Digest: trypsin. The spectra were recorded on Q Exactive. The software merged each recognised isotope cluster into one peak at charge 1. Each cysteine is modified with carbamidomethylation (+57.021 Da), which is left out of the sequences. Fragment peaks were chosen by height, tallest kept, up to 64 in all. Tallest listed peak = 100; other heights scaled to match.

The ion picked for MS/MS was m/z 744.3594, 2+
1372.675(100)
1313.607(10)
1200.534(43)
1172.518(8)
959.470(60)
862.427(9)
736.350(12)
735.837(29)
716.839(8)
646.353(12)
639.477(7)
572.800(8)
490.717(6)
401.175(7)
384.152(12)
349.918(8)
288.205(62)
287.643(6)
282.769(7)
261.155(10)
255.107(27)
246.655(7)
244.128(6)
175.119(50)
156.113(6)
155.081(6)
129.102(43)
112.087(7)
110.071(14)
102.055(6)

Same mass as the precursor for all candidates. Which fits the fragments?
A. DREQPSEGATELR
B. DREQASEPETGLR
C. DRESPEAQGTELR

Best fit: A
Matched b and y ions by option: 9 for A, 7 for B and 6 for C.

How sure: 0.99
Annotation:
mz,ion
1372.675,y12
288.205,y2
959.470,y9
175.119,y1
1200.534,b11
735.837,parent-NH3 2+
255.107,b2-NH3
384.152,b3-NH3
646.353,y6
1313.607,b12
862.427,y8
1172.518,a11
401.175,b3
112.087,immonium R-NH3
102.055,immonium E